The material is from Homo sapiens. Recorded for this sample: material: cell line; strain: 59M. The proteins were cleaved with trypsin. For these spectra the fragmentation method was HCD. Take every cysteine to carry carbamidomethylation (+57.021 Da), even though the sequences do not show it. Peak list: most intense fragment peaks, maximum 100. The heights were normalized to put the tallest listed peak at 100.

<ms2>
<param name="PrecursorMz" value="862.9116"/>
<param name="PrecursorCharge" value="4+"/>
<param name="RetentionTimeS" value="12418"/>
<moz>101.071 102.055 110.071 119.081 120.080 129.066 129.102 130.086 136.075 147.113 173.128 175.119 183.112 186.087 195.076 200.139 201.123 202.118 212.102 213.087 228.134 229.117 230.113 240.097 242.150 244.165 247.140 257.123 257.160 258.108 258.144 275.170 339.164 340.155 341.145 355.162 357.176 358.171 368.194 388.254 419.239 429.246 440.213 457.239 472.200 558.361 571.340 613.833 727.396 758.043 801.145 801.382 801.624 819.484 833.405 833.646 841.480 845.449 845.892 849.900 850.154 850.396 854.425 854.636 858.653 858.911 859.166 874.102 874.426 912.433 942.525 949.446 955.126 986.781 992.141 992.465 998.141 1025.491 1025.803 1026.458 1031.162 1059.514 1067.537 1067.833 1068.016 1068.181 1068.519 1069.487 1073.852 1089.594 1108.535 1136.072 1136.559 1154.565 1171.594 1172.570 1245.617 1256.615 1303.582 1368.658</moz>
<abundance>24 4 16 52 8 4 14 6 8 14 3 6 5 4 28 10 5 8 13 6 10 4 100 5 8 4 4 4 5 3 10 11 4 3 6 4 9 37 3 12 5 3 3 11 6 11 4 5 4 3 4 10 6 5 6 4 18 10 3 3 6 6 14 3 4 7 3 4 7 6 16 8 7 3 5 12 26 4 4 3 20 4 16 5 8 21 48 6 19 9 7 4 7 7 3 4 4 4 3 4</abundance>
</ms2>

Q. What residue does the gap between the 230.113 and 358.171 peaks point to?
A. With a residue mass of 128.059, glutamine (Q) matches the gap of 128.058.

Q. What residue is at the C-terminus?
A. K (lysine).

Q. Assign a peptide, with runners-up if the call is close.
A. TQQVEQDMFAHPYQYELNHFTPADAVLQK
Estimated confidence: confident, 99%

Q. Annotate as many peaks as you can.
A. immonium Q at 101.071, immonium E at 102.055, immonium H at 110.071, immonium F at 120.080, y1-H2O at 129.102, y1-NH3 at 130.086, immonium Y at 136.075, y1 at 147.113, int. QV-CO at 200.139, int. VE-CO at 201.123, a2 at 202.118, b2-H2O at 212.102, b2-NH3 at 213.087, int. QV at 228.134, int. VE at 229.117, b2 at 230.113, int. EQ-H2O at 240.097, int. LQ at 242.150, y4++ at 244.165, int. QQ at 257.123, y2-H2O at 257.160, int. EQ at 258.108, y2-NH3 at 258.144, y2 at 275.170, int. QVE-H2O at 339.164, b3-H2O at 340.155, b3-NH3 at 341.145, int. PADA at 355.162, int. QVE at 357.176, b3 at 358.171, y3 at 388.254, a4 at 429.246, b4-NH3 at 440.213, b4 at 457.239, y5 at 558.361, y11++ at 613.833, y13++ at 727.396, y8 at 841.480, parent-NH3++++ at 858.653, parent-NH3++++ 13C at 858.911, parent-NH3++++ 13C2 at 859.166, y22+++ at 874.102, y23+++ at 912.433, y9 at 942.525, y24+++ at 955.126, y25+++ at 998.141, y26+++ at 1031.162, y18++ at 1067.537, y27+++ at 1073.852, y10 at 1089.594, y19++ at 1136.072, y20++ at 1171.594